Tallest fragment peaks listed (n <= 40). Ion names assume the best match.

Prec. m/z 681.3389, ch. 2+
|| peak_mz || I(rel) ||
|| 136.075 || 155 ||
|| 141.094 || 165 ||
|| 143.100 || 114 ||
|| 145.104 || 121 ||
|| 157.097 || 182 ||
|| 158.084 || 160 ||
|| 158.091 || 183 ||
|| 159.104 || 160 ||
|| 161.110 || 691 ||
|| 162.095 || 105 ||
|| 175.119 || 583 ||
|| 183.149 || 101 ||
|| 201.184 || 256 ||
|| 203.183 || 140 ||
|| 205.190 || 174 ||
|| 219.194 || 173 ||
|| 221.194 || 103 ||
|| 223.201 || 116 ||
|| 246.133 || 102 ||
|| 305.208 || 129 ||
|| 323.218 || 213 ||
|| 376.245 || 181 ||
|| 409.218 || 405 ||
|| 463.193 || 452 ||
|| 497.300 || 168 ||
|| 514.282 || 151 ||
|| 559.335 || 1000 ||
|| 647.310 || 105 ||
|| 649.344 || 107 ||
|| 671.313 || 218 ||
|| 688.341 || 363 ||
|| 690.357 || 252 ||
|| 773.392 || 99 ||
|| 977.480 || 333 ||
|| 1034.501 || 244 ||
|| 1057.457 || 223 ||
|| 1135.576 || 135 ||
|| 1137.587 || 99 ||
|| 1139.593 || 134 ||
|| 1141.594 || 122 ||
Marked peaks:
  175.119 y1 +R
  409.218 y3 +SF
  671.313 y5 +FD
  376.245 b1 +(itraq8)-A
  158.091 y1-NH3
ID: (itraq8)-AEADFDSFR (almost certain)
Mods: an iTRAQ 8-plex tag on the N-terminus
Monoisotopic mass: 1360.6566 Da
Matched intensity: 18%
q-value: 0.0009
From protein: Oxidoreductase (PTTT1_LOCUS11402, A0A8J9X0G8)
Precursor neutral mass: 1360.663 Da
Order not fixed by the main ion series: E2-D4, F5-D6, S7-F8

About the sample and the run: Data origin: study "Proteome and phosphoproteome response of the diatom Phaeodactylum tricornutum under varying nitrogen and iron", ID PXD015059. Sample from Phaeodactylum tricornutum. Proteolysis: trypsin. Data were collected on LTQ Orbitrap Velos.